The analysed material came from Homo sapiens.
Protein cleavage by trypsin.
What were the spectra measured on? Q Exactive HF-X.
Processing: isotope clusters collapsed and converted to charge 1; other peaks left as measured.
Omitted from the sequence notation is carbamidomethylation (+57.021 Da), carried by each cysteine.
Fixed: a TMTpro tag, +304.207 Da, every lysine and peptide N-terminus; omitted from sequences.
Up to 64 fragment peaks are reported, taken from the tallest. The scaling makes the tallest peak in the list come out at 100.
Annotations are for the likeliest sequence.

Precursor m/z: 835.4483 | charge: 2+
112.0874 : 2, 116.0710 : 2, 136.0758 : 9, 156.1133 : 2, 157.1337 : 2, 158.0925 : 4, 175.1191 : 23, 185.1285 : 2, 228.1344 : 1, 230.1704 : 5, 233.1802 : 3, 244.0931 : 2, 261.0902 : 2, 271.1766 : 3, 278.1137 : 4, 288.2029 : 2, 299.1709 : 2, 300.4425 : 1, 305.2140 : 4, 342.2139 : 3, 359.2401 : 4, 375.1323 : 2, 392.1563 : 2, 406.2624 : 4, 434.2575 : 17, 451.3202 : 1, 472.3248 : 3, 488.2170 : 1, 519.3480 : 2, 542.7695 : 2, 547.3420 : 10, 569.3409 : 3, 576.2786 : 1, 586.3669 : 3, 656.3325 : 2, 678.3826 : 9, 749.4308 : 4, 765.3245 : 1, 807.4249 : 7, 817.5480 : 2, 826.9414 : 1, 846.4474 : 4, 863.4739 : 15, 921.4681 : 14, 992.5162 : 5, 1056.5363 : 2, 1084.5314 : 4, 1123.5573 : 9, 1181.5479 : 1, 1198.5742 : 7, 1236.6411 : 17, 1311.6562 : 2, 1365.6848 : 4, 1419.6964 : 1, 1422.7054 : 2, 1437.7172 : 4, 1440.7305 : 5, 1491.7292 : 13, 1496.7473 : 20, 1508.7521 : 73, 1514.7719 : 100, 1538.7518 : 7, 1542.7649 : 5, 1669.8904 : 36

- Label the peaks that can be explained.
  immonium R-NH3 at 112.0874; immonium Y at 136.0758; y1-NH3 at 158.0925; y1 at 175.1191; y2-NH3 at 271.1766; y2 at 288.2029; internal NIA at 299.1709; intact tag at 305.2140; y3-NH3 at 342.2139; y3 at 359.2401; internal MEN at 375.1323; internal NYN at 392.1563; a1 at 406.2624; b1 at 434.2575; y4 at 472.3248; internal IMEN at 488.2170; a2 at 519.3480; b2 at 547.3420; y5-NH3 at 569.3409; y5 at 586.3669; b3 at 678.3826; y6 at 749.4308; b4 at 807.4249; precursor-NH3++ at 826.9414; y7-NH3 at 846.4474; y7 at 863.4739; b5 at 921.4681; y8 at 992.5162; a6 at 1056.5363; b6 at 1084.5314; y9 at 1123.5573; b7-NH3 at 1181.5479; b7 at 1198.5742; y10 at 1236.6411; b8 at 1311.6562; precursor at 1669.8904

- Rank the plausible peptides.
  EIMENYNIALR
Match probability: 99%

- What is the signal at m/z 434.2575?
  The identity of the m/z 434.2575 peak is b1: the first residue (E), charge 1+.

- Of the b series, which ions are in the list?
  b1, b2, b3, b4, b5, b6, b7 and b8.

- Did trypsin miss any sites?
  It has none.